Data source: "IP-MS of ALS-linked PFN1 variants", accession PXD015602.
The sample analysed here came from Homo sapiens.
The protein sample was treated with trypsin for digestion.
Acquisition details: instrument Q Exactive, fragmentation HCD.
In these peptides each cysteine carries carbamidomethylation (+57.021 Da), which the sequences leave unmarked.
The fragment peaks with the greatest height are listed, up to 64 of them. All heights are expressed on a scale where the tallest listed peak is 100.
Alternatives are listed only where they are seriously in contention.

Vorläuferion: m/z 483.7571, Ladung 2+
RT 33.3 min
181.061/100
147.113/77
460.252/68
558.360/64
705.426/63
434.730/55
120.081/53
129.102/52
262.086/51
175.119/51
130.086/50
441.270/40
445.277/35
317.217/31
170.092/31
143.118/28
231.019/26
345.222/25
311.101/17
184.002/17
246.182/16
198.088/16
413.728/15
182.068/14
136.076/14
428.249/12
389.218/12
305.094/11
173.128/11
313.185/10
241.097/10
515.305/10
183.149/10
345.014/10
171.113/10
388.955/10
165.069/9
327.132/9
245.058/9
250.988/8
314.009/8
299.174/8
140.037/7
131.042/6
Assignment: NM(ox)FLQAVK
P(correct): 99%
Modifications: oxidation on M2; Formula: C43H71N11O12S; Calculated monoisotopic mass: 965.5004 Da; Explained intensity: 53%; Protein match: Protein diaphanous homolog 1 (DIAPH1, O60610); Protein positions: 1143-1150; Measured neutral mass: 965.500 Da
Interpreted peaks:
181.061/100 <n/a>
147.113/77 <y1>
460.252/68 <internal FLQA>
558.360/64 <y5>
705.426/63 <y6>
434.730/55 <n/a>
120.081/53 <F immonium>
129.102/52 <y1-H2O>
262.086/51 <b2>
175.119/51 <n/a>
130.086/50 <y1-NH3>
441.270/40 <n/a>
445.277/35 <y4>
317.217/31 <y3>
170.092/31 <n/a>
143.118/28 <n/a>
231.019/26 <n/a>
345.222/25 <n/a>
311.101/17 <n/a>
184.002/17 <n/a>
246.182/16 <y2>
198.088/16 <b2-CH4SO>
413.728/15 <n/a>
182.068/14 <n/a>
136.076/14 <n/a>
428.249/12 <y4-NH3>
389.218/12 <internal FLQ>
305.094/11 <n/a>
173.128/11 <n/a>
313.185/10 <internal LQA>
241.097/10 <n/a>
515.305/10 <n/a>
183.149/10 <n/a>
345.014/10 <n/a>
171.113/10 <n/a>
388.955/10 <n/a>
165.069/9 <n/a>
327.132/9 <n/a>
245.058/9 <b2-NH3>
250.988/8 <n/a>
314.009/8 <n/a>
299.174/8 <internal QAV>
140.037/7 <n/a>
131.042/6 <n/a>